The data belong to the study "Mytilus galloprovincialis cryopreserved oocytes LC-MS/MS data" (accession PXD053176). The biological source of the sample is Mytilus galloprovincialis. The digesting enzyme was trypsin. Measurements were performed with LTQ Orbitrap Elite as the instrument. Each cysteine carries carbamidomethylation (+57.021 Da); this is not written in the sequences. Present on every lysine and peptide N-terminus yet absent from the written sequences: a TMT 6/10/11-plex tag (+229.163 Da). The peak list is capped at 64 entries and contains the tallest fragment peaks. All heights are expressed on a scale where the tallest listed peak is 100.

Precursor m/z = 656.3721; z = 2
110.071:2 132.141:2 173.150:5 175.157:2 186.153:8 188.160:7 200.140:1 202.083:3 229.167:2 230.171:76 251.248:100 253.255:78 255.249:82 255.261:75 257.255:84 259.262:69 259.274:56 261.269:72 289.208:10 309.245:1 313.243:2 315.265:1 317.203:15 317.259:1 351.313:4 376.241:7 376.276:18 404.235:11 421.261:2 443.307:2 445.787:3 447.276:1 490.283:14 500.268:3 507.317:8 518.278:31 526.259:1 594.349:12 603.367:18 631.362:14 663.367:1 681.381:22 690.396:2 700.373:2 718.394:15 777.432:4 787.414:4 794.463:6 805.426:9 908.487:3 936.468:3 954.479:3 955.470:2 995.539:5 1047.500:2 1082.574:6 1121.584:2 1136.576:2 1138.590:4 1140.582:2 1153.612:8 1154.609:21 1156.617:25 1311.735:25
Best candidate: SSNISSMK (prob. 99%)
Precursor error: +2.0 ppm
Bond coverage: 7 of 7
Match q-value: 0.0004
From protein: Uncharacterized protein (MGAL_10B076943, A0A8B6DNQ8)
Residues: 833-840
Taxon: Mytilus galloprovincialis
Neutral mass: 1310.730 Da
Stretches of unproven order: none
Explained peaks:
y1	376.276
y2	507.317
y3	594.349
y4	681.381
y5	794.463
y7	995.539
b1	317.203
b2	404.235
b3	518.278
b4	631.362
b5	718.394
b6	805.426
b7	936.468
y4-H2O	663.367
y5-NH3	777.432
b3-H2O	500.268
b6-H2O	787.414
a1	289.208
a2	376.241
a3	490.283
a4	603.367
a5	690.396
precursor	1311.735
cleaved tag	230.171